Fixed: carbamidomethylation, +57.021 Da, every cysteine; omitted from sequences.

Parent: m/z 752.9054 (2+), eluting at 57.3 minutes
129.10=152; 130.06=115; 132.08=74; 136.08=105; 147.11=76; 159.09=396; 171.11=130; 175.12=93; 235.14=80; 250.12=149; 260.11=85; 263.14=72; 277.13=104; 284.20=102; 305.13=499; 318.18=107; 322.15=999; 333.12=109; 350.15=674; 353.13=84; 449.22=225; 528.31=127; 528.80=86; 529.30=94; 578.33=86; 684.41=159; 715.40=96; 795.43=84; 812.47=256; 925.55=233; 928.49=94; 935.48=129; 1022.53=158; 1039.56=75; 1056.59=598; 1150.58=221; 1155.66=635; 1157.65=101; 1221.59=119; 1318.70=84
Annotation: 147.11: y1 | 318.18: y3 | 528.31: y5 | 684.41: y6 | 812.47: y7 | 925.55: y8 | 1056.59: y9 | 528.80: y9^2 | 1155.66: y10 | 578.33: y10^2 | 350.15: b2 | 449.22: b3 | 129.10: y1-H2O | 1039.56: y9-NH3 | 322.15: a2 | 171.11: internal LG | 235.14: internal YV-CO | 263.14: internal YV | 136.08: imm(Y) | 159.09: imm(W) | 529.30: y9^2+i
Best hit: WYVMIQRPLGNK (99%)
PTMs: none; Chemical formula: C70H109N19O16S; Theoretical neutral mass: 1503.8020 Da; Mass error: -3.8 ppm; Matched intensity: 68%; Bonds covered: 8 of 11; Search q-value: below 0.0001; From protein: Putative Nitrite oxidoreductase, cytochrome c containing membrane subunit (NITMOv2_3640, A0A0K2GHE3); Location: 496-507; Species: Nitrospira moscoviensis; Observed mass: 1503.796 Da

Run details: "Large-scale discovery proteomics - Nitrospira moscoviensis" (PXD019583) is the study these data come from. Species: Nitrospira moscoviensis. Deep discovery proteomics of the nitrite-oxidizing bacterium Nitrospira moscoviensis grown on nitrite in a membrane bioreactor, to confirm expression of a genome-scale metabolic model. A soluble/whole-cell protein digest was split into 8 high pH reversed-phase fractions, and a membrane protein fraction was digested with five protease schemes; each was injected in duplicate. The protease here was trypsin. These spectra were measured on Q Exactive.